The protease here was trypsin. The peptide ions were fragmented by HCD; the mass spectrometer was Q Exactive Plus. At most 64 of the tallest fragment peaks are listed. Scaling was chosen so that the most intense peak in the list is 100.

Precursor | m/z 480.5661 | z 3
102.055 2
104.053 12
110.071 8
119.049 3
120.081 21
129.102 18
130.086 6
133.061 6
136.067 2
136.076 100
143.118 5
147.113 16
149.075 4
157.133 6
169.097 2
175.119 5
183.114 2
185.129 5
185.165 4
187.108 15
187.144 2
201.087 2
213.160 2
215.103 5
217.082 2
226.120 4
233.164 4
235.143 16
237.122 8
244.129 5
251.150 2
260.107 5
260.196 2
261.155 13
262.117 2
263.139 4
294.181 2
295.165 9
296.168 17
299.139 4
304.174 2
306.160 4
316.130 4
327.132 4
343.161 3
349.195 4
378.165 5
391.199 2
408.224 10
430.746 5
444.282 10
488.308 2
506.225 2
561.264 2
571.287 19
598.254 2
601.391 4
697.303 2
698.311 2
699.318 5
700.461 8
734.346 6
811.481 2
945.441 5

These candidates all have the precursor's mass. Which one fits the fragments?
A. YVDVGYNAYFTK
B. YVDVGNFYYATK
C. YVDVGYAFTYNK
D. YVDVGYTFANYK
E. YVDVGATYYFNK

Choice E, YVDVGATYYFNK.

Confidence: 0.99
What each peak is: {"imm(F)": 120.081, "y1-H2O": 129.102, "y1-NH3": 130.086, "imm(Y)": 136.076, "y1": 147.113, "internal-VD-CO": 187.108, "internal-VD": 215.103, "a2": 235.143, "y2-NH3": 244.129, "y2": 261.155, "internal-FN": 262.117, "b2": 263.139, "internal-YY-CO": 299.139, "internal-YY": 327.132, "internal-DVGA": 343.161, "b3": 378.165, "y3-NH3": 391.199, "y3": 408.224, "y4": 571.287, "y5": 734.346, "y8-H2O": 945.441}